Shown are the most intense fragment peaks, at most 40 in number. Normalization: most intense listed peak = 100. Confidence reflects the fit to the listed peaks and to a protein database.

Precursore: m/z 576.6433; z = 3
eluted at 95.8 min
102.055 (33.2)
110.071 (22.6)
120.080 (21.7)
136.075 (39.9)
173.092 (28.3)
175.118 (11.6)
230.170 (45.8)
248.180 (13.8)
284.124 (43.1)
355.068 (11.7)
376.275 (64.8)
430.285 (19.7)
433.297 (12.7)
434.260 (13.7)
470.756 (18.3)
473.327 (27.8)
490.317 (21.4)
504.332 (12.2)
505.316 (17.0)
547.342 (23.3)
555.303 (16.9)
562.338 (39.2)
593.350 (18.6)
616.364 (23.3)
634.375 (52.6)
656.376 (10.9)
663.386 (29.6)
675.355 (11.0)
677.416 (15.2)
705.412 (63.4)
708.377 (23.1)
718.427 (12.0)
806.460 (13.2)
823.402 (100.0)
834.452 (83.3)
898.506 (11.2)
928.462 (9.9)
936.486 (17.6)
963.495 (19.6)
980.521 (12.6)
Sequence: [TMT6plex]-SLYDDIETGEK[TMT6plex]
How sure: very high
Calculated mass: 1726.9031 Da
Share of listed intensity explained: 41%
Source protein: Collagen type XII alpha 1 chain (COL12A1, A0ABI7XGY5)
Species: Felis catus
Residues whose order the peaks leave open: S1-L2
Peaks accounted for:
102.055 (33.2) "imm(E)"
110.071 (22.6) "unknown"
120.080 (21.7) "unknown"
136.075 (39.9) "imm(Y)"
173.092 (28.3) "unknown"
175.118 (11.6) "unknown"
230.170 (45.8) "tag ion"
248.180 (13.8) "unknown"
284.124 (43.1) "unknown"
355.068 (11.7) "unknown"
376.275 (64.8) "y1"
430.285 (19.7) "b2"
433.297 (12.7) "unknown"
434.260 (13.7) "unknown"
470.756 (18.3) "unknown"
473.327 (27.8) "unknown"
490.317 (21.4) "unknown"
504.332 (12.2) "unknown"
505.316 (17.0) "y2"
547.342 (23.3) "unknown"
555.303 (16.9) "unknown"
562.338 (39.2) "y3"
593.350 (18.6) "b3"
616.364 (23.3) "unknown"
634.375 (52.6) "unknown"
656.376 (10.9) "unknown"
663.386 (29.6) "y4"
675.355 (11.0) "unknown"
677.416 (15.2) "unknown"
705.412 (63.4) "unknown"
708.377 (23.1) "b4"
718.427 (12.0) "unknown"
806.460 (13.2) "unknown"
823.402 (100.0) "b5"
834.452 (83.3) "unknown"
898.506 (11.2) "unknown"
928.462 (9.9) "unknown"
936.486 (17.6) "b6"
963.495 (19.6) "unknown"
980.521 (12.6) "unknown"

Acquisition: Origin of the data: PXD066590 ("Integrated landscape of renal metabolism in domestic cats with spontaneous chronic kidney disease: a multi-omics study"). The sample was obtained from Felis catus. The sample: material: kidney cortex. Protein digestion was performed with trypsin. MS used: Orbitrap Fusion Lumos.